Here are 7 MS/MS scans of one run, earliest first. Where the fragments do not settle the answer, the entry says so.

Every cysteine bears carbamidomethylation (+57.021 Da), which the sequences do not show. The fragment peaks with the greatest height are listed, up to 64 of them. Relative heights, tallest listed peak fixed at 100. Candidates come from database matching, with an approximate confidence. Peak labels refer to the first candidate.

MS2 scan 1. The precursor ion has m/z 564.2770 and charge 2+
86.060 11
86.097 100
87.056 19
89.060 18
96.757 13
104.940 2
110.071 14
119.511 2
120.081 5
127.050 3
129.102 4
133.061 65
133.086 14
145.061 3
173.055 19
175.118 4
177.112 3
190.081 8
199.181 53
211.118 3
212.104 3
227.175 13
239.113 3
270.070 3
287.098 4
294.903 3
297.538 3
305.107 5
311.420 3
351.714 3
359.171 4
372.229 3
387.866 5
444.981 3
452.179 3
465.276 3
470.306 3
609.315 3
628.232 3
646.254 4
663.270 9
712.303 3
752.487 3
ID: no confident match

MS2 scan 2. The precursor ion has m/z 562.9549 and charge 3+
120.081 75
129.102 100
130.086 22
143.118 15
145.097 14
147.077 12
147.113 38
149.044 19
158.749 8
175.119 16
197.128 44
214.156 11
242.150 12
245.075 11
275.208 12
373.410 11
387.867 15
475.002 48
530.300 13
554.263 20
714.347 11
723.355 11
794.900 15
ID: unknown

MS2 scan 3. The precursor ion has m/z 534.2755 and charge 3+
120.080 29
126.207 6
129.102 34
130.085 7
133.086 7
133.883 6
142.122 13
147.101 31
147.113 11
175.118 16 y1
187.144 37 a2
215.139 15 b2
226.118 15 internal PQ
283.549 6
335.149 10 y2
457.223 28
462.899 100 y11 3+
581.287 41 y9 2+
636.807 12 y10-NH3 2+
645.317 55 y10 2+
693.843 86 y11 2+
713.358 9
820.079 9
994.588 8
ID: LTPQEEAVLRECR
Probability correct: 90%
Runners-up: none
Explained intensity: 66% | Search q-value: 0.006

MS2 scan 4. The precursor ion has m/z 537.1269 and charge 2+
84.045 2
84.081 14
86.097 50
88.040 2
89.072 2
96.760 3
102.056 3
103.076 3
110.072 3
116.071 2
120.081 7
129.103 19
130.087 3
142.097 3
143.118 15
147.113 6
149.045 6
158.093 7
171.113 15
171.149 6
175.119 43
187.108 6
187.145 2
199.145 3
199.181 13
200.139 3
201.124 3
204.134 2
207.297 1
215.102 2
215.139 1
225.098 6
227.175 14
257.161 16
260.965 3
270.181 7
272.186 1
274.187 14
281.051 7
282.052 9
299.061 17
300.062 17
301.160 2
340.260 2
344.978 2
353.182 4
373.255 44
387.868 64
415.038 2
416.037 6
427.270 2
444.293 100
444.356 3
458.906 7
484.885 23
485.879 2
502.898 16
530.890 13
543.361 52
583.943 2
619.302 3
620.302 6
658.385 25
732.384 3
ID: no peptide assigned

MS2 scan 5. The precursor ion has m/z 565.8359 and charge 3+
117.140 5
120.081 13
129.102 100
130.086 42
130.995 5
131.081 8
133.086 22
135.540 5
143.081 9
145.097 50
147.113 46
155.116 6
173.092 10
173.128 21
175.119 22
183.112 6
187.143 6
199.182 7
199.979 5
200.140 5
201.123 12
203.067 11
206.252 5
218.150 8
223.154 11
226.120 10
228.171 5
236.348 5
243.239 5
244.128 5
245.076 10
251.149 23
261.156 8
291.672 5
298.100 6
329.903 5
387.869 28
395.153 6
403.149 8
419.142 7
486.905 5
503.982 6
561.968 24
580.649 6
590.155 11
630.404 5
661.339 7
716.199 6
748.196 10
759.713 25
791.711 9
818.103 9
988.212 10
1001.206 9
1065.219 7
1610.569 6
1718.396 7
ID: no confident match

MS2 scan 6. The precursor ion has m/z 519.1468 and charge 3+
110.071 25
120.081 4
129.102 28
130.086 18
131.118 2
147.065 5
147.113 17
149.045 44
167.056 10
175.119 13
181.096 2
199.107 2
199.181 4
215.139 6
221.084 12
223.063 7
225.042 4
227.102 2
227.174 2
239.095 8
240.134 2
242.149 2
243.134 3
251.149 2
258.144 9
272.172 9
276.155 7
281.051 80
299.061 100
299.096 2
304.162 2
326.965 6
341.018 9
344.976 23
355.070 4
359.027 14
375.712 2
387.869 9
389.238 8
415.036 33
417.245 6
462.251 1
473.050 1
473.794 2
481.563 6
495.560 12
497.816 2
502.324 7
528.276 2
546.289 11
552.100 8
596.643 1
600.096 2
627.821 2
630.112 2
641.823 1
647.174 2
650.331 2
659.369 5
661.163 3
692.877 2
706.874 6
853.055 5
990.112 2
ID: unassigned

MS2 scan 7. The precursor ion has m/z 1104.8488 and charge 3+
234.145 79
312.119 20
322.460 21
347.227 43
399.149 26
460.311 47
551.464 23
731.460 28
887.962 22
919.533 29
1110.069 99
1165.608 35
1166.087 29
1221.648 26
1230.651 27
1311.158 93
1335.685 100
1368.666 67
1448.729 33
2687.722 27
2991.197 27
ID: unidentified

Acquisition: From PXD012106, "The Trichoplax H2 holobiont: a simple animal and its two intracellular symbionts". The sample comes from Trichoplax sp. H2. Conditions of this sample: material: whole animals. Digestion enzyme: trypsin. Spectra from Q Exactive, fragmentation method HCD.